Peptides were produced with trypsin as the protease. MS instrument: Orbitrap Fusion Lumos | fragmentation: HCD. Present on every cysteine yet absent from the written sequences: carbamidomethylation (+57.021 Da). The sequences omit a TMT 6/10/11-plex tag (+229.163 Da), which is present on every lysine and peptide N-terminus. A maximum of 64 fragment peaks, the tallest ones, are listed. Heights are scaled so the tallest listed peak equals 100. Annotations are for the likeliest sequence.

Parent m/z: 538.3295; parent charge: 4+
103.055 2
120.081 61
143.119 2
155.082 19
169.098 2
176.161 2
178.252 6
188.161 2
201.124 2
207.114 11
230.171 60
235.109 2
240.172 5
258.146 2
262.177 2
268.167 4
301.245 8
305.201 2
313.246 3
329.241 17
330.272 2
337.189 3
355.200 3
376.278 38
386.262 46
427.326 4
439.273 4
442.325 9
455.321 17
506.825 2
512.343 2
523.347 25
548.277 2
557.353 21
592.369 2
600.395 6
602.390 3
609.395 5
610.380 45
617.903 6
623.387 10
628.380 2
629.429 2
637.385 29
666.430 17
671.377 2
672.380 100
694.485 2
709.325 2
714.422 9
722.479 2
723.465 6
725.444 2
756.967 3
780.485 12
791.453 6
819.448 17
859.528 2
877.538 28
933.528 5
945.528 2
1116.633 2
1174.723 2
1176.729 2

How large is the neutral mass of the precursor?
The neutral mass is 2149.289 Da, from (m/z − 1.00728) × 4.

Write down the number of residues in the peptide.
Number of residues: 13.

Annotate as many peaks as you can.
376.278: y1, 523.347: y2, 262.177: y2^2+, 610.380: y3, 723.465: y4, 780.485: y5, 877.538: y6, 439.273: y6^2+, 617.903: y7^2+, 666.430: y8^2+, 329.241: b1, 442.325: b2, 557.353: b3, 672.380: b4, 819.448: b5, 637.385: b7^2+, 714.422: b9^2+, 592.369: y3-H2O, 859.528: y6-H2O, 609.395: y7-NH3^2+, 628.380: b7-H2O^2+, 301.245: a1, 791.453: a5, 155.082: PG internal, 201.124: IS internal, 207.114: SF-CO internal, 235.109: SF internal, 258.146: GIS internal, 268.167: PGI internal, 355.200: PGIS internal, 427.326: PK-CO internal, 455.321: PK internal, 512.343: KPG internal, 602.390: FPK internal, 722.479: PKPGI internal, 120.081: immonium F, 230.171: tag ion

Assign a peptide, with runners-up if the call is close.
{"VIDDFPKPGISFK": "99%"}

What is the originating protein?
Adenine phosphoribosyltransferase (apt, B8FQU0), residues 9 to 21.

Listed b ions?
b1, b2, b3, b4, b5, b7 and b9.

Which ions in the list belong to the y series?
y1, y2, y3, y4, y5, y6, y7 and y8.

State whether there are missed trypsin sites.
No, none.